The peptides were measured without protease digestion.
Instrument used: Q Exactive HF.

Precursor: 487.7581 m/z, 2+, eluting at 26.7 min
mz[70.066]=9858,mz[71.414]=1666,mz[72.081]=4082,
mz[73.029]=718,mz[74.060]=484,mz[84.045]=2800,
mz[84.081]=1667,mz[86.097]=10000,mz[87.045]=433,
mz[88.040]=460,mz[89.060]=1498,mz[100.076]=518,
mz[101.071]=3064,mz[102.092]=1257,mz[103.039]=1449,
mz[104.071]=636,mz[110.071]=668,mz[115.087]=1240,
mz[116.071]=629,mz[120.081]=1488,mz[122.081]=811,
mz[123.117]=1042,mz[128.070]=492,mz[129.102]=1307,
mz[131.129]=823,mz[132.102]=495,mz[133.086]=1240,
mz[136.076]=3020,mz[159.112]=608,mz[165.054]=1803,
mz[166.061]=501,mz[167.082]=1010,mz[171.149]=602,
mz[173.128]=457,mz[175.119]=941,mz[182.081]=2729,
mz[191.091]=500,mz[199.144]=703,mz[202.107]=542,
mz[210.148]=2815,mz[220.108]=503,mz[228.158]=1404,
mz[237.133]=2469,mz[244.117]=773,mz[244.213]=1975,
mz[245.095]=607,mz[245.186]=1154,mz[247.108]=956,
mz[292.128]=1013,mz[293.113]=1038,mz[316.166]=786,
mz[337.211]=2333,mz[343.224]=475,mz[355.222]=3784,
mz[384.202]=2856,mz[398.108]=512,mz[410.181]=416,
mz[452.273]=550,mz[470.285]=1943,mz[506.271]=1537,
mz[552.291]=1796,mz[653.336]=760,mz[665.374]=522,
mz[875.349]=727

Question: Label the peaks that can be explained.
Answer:
182.08,y1 +Y
237.13,b2 +VH
384.20,b3 +F
552.29,b5 +PA
665.37,b6 +I
292.13,y2-H2O
293.11,y2-NH3
316.17,int. FPA
70.07,immonium P
72.08,immonium V
84.05,immonium Q-NH3
86.10,immonium L/I
101.07,immonium Q
110.07,immonium H
120.08,immonium F
136.08,immonium Y

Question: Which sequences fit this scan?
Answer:
- VHFPAIQY (0.99)

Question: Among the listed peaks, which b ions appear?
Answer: b2, b3, b5 and b6.

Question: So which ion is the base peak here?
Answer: m/z 86.097: immonium L/I, the immonium ion of leucine or isoleucine.

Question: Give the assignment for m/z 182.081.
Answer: m/z 182.081 is labelled y1, which refers to the last residue (Y), charge 1+.